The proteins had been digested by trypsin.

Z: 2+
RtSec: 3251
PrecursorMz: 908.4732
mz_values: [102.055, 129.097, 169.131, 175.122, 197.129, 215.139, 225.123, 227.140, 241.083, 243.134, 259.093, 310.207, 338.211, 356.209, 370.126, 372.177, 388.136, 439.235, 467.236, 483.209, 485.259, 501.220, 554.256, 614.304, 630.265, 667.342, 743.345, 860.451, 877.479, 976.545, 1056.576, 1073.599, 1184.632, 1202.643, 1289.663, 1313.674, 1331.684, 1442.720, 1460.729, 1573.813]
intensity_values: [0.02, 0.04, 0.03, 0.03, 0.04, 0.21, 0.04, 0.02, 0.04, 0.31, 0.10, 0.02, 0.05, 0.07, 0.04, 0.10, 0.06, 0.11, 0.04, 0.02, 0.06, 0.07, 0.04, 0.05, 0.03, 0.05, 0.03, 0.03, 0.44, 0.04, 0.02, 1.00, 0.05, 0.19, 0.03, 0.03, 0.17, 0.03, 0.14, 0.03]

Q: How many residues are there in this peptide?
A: Number of residues: 15.

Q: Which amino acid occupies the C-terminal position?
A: Arginine, i.e. R.

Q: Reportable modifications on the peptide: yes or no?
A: None.

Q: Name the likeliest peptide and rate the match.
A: EIIEEEPVPILDTYR
Estimated probability: 0.99

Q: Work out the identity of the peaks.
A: 102.055: a1 | 175.122: y1 | 197.129: PV internal | 215.139: a2 | 225.123: b2-H2O | 241.083: EE-H2O internal | 243.134: b2 | 259.093: EE internal | 338.211: b3-H2O | 370.126: EEE-H2O internal | 372.177: IEE internal | 388.136: EEE internal | 439.235: y3 | 485.259: b4 | 501.220: IEEE internal | 554.256: y4 | 614.304: b5 | 667.342: y5 | 743.345: b6 | 860.451: y7-NH3 | 877.479: y7 | 976.545: y8 | 1056.576: y9-NH3 | 1073.599: y9 | 1184.632: y10-H2O | 1202.643: y10 | 1313.674: y11-H2O | 1331.684: y11 | 1442.720: y12-H2O | 1460.729: y12 | 1573.813: y13